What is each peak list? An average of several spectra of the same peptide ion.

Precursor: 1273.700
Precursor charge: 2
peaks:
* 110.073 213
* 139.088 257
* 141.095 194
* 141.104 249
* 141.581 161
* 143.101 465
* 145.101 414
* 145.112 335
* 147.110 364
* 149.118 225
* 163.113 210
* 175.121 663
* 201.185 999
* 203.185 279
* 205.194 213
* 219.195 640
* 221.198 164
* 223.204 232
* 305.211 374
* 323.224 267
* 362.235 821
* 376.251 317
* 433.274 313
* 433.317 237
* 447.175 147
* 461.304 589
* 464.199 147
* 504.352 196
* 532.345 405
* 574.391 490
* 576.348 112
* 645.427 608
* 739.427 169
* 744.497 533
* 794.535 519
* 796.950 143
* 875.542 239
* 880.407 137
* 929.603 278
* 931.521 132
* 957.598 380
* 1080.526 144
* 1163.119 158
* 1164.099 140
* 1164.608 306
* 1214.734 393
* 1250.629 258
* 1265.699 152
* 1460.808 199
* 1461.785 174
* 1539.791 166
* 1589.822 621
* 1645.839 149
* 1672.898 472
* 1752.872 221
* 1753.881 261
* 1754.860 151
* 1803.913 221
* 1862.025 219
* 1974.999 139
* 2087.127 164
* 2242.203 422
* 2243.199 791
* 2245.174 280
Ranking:
1. [iTRAQ8plex]-GK[iTRAQ8plex]YPLEAVSIMATIC[Carbamidomethyl]ER, 99%
Bonds covered: 8 of 16
From protein: Pyruvate kinase I (pykF, P0AD61)
Location: 318-334
Labelled peaks: 175.121 y1 | 464.199 y3 | 880.407 y7 | 1080.526 y9 | 1250.629 y11 | 1589.822 y14 | 1752.872 y15 | 362.235 b1 | 794.535 b2 | 957.598 b3 | 447.175 y3-NH3 | 929.603 a3 | 305.211 whole tag | 1753.881 y15 iso1 | 1754.860 y15 iso2

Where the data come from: Organism: Escherichia coli. Ion dissociation was performed by HCD.